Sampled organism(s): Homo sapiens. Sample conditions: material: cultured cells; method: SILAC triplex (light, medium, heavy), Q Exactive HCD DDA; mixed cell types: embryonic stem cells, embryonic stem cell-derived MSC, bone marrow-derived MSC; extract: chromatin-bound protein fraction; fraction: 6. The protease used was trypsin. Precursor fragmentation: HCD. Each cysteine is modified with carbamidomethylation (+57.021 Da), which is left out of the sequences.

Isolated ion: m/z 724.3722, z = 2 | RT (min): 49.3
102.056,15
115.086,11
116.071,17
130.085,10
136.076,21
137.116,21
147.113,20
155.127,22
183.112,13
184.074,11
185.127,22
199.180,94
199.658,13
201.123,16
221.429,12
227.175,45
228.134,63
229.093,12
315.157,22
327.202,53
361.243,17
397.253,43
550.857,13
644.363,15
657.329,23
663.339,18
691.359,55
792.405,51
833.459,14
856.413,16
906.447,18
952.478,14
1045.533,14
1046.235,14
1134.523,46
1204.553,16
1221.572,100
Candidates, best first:
1) ILSNNNTSENTLK - firm, 99%
PTMs: none
Formula: C59H102N18O24
Calculated monoisotopic mass: 1446.7314 Da
Intensity explained: 53%
Source protein: Transient receptor potential cation channel subfamily M member 7 (TRPM7, Q96QT4)
Residues: 1461-1473
Organism: Homo sapiens
Stretches of unproven order: S8-N10, T11-L12
Explained peaks: 102.056 (imm. E); 130.085 (y1-17); 147.113 (y1); 183.112 (int. LS-18); 199.180 (a2); 201.123 (int. LS); 227.175 (b2); 229.093 (int. NN); 361.243 (y3); 691.359 (y6); 792.405 (y7); 906.447 (y8); 1134.523 (y10); 1204.553 (y11-17); 1221.572 (y11)